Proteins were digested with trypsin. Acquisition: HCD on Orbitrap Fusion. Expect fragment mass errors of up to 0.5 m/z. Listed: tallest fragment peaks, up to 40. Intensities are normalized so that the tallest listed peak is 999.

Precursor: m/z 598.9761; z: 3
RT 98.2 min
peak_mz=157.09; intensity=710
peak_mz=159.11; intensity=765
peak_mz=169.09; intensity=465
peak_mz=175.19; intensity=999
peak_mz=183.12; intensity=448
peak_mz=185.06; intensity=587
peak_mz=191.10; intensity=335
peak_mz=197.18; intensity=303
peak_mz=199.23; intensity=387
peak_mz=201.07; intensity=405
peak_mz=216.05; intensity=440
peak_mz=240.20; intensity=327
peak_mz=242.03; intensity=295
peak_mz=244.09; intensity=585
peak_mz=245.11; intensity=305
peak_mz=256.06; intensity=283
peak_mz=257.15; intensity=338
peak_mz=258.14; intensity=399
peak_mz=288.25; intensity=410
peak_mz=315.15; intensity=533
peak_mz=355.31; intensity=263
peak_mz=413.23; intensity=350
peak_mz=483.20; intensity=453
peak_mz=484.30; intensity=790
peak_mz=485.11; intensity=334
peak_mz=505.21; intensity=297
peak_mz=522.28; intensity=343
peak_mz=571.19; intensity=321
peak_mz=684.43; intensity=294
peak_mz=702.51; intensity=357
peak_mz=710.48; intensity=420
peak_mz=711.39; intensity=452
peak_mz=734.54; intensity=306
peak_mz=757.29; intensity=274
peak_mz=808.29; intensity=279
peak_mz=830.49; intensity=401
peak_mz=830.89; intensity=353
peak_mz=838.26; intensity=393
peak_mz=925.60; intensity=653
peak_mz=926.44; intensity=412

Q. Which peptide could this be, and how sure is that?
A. QQNEAWLSQLLATHR
Confidence: confident, 99%

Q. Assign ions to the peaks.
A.
- 159.11: imm. W
- 175.19: y(1)
- 257.15: b(2)
- 413.23: y(3)
- 484.30: y(4)
- 485.11: y(4) 13C
- 571.19: b(5)
- 710.48: y(6)
- 757.29: b(6)
- 925.60: y(8)
- 926.44: y(8) 13C

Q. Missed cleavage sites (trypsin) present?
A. Missed cleavages: none.

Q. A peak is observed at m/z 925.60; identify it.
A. The peak at m/z 925.60 is y(8): the last 8 residues (SQLLATHR), charge 1+.

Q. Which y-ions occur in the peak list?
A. y1, y3, y4, y6 and y8.

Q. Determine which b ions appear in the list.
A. b2, b5 and b6.